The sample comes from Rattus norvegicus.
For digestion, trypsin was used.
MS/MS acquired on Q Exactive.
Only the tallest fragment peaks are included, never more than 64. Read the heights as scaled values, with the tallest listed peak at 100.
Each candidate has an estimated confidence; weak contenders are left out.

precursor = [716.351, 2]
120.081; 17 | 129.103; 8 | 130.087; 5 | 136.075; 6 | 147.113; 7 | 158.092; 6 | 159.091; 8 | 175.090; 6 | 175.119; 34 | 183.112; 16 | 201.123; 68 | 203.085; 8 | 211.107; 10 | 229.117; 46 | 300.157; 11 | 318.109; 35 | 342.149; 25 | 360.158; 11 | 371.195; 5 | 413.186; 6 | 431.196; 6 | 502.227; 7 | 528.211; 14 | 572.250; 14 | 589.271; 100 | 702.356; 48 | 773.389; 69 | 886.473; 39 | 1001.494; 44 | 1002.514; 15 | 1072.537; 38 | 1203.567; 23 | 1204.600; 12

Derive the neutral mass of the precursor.
Mass (neutral) 1430.687 Da, computed as (m/z − 1.00728) × 2.

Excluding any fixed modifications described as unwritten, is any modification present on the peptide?
The answer is no.

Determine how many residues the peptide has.
Its length is 13 residues.

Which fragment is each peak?
175.119 = y1 | 589.271 = y5 | 702.356 = y6 | 773.389 = y7 | 886.473 = y8 | 1001.494 = y9 | 1072.537 = y10 | 1203.567 = y11 | 229.117 = b2 | 360.158 = b3 | 431.196 = b4 | 158.092 = y1-NH3 | 572.250 = y5-NH3 | 211.107 = b2-H2O | 342.149 = b3-H2O | 413.186 = b4-H2O | 528.211 = b5-H2O | 201.123 = a2 | 175.090 = internal MA-CO | 203.085 = internal MA | 318.109 = internal MAD

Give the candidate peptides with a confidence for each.
1) EVMADLALPMADR, confident, 99%

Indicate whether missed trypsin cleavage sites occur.
Zero.

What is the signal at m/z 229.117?
That peak, m/z 229.117, is b2: the first 2 residues (EV), charge 1+.

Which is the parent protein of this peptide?
Prostacyclin synthase (Ptgis, Q62969), residues 361 to 373 (not unique: other genes encoding it, 1).

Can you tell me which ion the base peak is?
m/z 589.271 is identified as y5, representing the last 5 residues (PMADR), charge 1+.